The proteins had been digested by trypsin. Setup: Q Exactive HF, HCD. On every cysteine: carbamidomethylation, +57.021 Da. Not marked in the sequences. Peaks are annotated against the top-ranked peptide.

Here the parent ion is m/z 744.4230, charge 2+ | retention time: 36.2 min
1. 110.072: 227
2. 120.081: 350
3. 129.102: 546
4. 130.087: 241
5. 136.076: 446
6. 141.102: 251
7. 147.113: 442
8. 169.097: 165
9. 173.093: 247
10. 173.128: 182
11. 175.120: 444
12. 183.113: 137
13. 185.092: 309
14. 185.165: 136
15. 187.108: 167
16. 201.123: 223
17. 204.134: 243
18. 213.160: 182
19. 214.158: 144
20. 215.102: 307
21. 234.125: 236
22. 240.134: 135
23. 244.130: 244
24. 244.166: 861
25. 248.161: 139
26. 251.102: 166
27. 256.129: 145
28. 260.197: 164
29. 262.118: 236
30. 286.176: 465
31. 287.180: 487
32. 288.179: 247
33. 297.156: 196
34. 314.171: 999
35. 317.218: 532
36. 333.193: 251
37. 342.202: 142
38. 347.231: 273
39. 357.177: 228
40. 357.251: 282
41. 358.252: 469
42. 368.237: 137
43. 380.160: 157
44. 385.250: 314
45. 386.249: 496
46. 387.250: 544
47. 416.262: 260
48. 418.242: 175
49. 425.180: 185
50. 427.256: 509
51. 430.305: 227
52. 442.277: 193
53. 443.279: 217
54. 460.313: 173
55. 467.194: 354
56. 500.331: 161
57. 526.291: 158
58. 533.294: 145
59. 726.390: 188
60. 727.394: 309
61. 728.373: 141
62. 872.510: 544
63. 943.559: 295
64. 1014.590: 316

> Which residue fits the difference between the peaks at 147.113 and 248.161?
The residue matching the gap of 101.048 is threonine (T), residue mass 101.048.

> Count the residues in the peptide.
Residues: 15.

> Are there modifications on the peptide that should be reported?
No, nothing to report.

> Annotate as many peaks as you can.
129.102 y1-18
130.087 y1-17
147.113 y1
173.128 a2
183.113 b2-18
201.123 b2
248.161 y2
347.231 y3
443.279 y4-17
460.313 y4
872.510 y8
943.559 y9
1014.590 y10

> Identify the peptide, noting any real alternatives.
{"VTTTAAAPDTVLVTK": "99%"}

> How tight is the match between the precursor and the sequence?
With a calculated m/z of 744.4194, the error comes to +4.8 ppm.

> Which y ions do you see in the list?
y1, y2, y3, y4, y8, y9 and y10.

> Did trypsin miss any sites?
No missed sites.

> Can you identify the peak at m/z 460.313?
You are looking at y4 at m/z 460.313, which corresponds to the last 4 residues (LVTK), charge 1+.